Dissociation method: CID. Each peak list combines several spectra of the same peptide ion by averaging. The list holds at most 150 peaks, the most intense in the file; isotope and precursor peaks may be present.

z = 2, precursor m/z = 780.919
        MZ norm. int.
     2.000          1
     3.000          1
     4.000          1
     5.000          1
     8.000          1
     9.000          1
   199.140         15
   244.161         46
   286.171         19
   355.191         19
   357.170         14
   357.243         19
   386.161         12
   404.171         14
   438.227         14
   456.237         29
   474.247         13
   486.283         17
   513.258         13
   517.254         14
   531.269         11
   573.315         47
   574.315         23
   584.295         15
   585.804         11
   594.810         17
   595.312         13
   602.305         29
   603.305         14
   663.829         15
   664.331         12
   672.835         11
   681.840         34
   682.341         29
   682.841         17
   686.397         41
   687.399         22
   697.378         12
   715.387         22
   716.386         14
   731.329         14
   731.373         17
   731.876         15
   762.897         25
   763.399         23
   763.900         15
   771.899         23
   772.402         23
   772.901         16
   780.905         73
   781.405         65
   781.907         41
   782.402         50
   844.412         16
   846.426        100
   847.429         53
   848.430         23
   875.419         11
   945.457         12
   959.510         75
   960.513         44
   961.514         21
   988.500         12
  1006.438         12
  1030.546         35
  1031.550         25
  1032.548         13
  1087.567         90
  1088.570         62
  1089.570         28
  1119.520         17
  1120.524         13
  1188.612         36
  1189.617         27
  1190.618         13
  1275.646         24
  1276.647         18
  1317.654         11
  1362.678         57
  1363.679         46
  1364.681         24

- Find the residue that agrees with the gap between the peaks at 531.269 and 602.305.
  The gap amounts to 71.036; the matching residue is alanine (A) at residue mass 71.037.

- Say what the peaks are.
  244.161: y2 +PK | 357.243: y3 +I | 486.283: y4 +E | 573.315: y5 +S | 686.397: y6 +L | 846.426: y7 +C[Carbamidomethyl] | 959.510: y8 +L | 1030.546: y9 +A | 1087.567: y10 +G | 1188.612: y11 +T | 594.810: y11^2+ | 1275.646: y12 +S | 1362.678: y13 +S | 681.840: y13^2+ | 731.373: y14^2+ +V | 199.140: b2 +VV | 286.171: b3 +S | 474.247: b5 +ST | 531.269: b6 +G | 602.305: b7 +A | 715.387: b8 +L | 875.419: b9 +C[Carbamidomethyl] | 988.500: b10 +L | 1317.654: b13 +SEI | 585.804: y11-18^2+ | 672.835: y13-18^2+ | 355.191: b4-18 | 456.237: b5-18 | 513.258: b6-18 | 584.295: b7-18 | 697.378: b8-18 | 574.315: a7 | 687.399: a8 | 847.429: a9 | 960.513: a10 | 771.899: p-18^2+ | 780.905: p^2+ | 595.312: y11^2+ isotope | 603.305: b7 isotope | 682.341: y13^2+ isotope | 682.841: y13^2+ 2nd isotope | 716.386: b8 isotope | 731.876: y14^2+ isotope | 772.402: p-18^2+ isotope | 772.901: p-18^2+ 2nd isotope | 781.405: p^2+ isotope | 781.907: p^2+ 2nd isotope | 782.402: p^2+ 3rd isotope | 848.430: a9 isotope | 961.514: a10 isotope | 1031.550: y9 isotope | 1032.548: y9 2nd isotope | 1088.570: y10 isotope | 1089.570: y10 2nd isotope | 1189.617: y11 isotope | 1190.618: y11 2nd isotope | 1276.647: y12 isotope | 1363.679: y13 isotope | 1364.681: y13 2nd isotope

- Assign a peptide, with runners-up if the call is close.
  * VVSSTGALC[Carbamidomethyl]LSEIPK | 99%

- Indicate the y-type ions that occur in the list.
  y2, y3, y4, y5, y6, y7, y8, y9, y10, y11, y12, y13 and y14.

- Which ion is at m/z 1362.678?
  Peak at m/z 1362.678, assigned y13: the last 13 residues (SSTGALCLSEIPK), charge 1+.

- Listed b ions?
  b2, b3, b5, b6, b7, b8, b9, b10 and b13.